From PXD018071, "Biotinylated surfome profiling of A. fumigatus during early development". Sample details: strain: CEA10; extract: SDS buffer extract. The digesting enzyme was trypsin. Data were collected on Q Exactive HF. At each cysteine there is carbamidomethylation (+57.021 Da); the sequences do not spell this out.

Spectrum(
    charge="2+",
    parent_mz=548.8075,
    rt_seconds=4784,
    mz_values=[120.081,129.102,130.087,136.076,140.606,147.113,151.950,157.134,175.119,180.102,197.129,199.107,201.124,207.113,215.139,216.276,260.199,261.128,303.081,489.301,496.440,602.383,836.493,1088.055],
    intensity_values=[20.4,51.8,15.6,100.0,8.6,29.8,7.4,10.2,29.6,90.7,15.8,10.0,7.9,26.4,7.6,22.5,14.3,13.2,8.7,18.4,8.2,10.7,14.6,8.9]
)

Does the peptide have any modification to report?
Yes. Modification entry: oxidation on M2.

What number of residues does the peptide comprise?
The peptide is 9 residues long.

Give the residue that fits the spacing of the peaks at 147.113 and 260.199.
Between the peaks lies a gap of 113.086, matching leucine or isoleucine (L/I), for which the residue mass is 113.084.

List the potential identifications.
IM[+15.9949]YALTQIK
Confidence: almost certain

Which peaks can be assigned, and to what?
147.11 -> y1; 260.20 -> y2; 489.30 -> y4; 602.38 -> y5; 836.49 -> y7; 261.13 -> b2; 129.10 -> y1-H2O; 130.09 -> y1-NH3; 197.13 -> b2-CH4SO; 136.08 -> imm(Y)